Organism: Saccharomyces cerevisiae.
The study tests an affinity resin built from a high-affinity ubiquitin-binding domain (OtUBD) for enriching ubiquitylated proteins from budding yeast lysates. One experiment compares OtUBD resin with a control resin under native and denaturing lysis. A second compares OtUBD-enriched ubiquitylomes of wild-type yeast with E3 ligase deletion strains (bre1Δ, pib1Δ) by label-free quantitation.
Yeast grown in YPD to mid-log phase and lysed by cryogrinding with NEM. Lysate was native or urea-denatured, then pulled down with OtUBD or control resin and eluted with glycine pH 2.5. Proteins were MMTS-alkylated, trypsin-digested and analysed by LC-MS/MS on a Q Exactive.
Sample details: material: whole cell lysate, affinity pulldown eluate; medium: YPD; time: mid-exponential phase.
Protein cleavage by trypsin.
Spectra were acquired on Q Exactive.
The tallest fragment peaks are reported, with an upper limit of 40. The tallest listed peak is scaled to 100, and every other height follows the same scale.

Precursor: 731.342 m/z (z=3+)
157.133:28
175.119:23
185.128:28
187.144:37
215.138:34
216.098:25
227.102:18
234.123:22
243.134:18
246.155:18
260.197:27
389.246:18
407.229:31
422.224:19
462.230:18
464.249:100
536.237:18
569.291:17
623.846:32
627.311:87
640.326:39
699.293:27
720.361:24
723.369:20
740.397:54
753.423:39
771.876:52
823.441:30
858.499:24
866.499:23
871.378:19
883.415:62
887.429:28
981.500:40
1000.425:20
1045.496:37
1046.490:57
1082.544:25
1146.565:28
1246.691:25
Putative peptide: IAYKEDYYTGTM[+15.9949]IYGPYK, 0.90
Mods: oxidation on M12
Protein: Leucine--tRNA ligase, cytoplasmic (CDC60, P26637)
Residues: 482-499
Marked peaks: 157.133 = a2, 185.128 = b2, 407.229 = y3, 464.249 = y4, 536.237 = YKED internal, 627.311 = y5, 720.361 = b6, 723.369 = y6-NH3, 740.397 = y6, 883.415 = b7, 887.429 = y7, 981.500 = y9-CH4SO, 1045.496 = y9, 1046.490 = b8, 1082.544 = y10-CH4SO, 1146.565 = y10